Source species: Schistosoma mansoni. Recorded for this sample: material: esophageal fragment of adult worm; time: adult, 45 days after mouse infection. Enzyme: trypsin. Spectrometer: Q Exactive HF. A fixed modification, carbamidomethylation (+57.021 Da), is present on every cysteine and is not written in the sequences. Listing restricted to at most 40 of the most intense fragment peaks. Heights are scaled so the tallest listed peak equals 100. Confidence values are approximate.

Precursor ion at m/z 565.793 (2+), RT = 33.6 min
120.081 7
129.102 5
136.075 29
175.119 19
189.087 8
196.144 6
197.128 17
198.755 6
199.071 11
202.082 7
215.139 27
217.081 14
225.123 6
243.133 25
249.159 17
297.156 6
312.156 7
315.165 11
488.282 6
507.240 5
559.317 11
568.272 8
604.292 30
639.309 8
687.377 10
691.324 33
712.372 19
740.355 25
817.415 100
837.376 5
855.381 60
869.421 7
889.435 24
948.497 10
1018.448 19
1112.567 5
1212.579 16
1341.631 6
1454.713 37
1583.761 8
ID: QLSDQAEALR
Est. probability: 90%
Formula: C46H79N15O18; Explained intensity: 12%
Peak annotations: y1 = 175.119 | y4 = 488.282 | y5 = 559.317 | y6 = 687.377 | y8 = 889.435 | b2-NH3 = 225.123 | b3-NH3 = 312.156
Likely also present: LELECSPRPPNSAAR (3+, m/z 566.29): b2 = 243.133 | y7 = 712.372 | y11 = 1212.579 | y12 = 1341.631 | y13 = 1454.713 | y14 = 1583.761